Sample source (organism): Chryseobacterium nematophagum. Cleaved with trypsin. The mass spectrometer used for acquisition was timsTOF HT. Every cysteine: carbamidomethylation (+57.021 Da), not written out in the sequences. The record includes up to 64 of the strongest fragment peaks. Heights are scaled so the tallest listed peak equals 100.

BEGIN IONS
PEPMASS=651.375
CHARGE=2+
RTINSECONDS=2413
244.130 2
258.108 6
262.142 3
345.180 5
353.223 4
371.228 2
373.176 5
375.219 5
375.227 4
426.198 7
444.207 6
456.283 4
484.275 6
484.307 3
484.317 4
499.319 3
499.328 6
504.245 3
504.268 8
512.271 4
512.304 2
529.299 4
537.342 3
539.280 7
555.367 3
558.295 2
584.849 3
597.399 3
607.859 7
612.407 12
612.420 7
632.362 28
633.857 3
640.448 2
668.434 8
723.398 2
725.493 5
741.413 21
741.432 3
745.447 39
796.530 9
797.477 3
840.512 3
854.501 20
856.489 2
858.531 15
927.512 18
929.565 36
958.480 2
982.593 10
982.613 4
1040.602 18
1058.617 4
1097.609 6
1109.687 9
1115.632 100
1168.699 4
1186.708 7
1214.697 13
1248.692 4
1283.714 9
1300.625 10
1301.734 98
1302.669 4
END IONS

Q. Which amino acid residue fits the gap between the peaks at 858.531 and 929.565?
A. The difference is 71.034, which corresponds to alanine (A), residue mass 71.037.

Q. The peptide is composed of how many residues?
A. 12 amino acid residues.

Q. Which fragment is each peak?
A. b3 244.130 | internal-GEA 258.108 | y2 262.142 | a4 345.180 | internal-LKE 371.228 | b4 373.176 | y3 375.227 | b5-H2O 426.198 | b5 444.207 | y8-H2O^2 456.283 | internal-ILKE 484.317 | internal-KELK 499.328 | y4 504.268 | b6-H2O 539.280 | b11^2 584.849 | y11^2 607.859 | y5 632.362 | y6 745.447 | y7-H2O 840.512 | y7 858.531 | b9 927.512 | y8 929.565 | b10 1040.602 | y9 1058.617 | y10-H2O 1097.609 | y10 1115.632 | b11 1168.699 | y11 1214.697 | prec 1301.734

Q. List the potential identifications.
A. SVGEAILKELKN[Deamidated]
Confidence in the match: 99%
Also possible: none close

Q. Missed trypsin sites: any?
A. 2, namely after K8 and K11.

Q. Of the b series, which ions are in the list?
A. b3, b4, b5, b9, b10 and b11.

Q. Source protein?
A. Type 1 glutamine amidotransferase domain-containing protein (D1632_15035, A0A3M7LAY1), residues 213 to 224.

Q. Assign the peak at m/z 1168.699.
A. That peak, m/z 1168.699, is b11: the first 11 residues (SVGEAILKELK), charge 1+.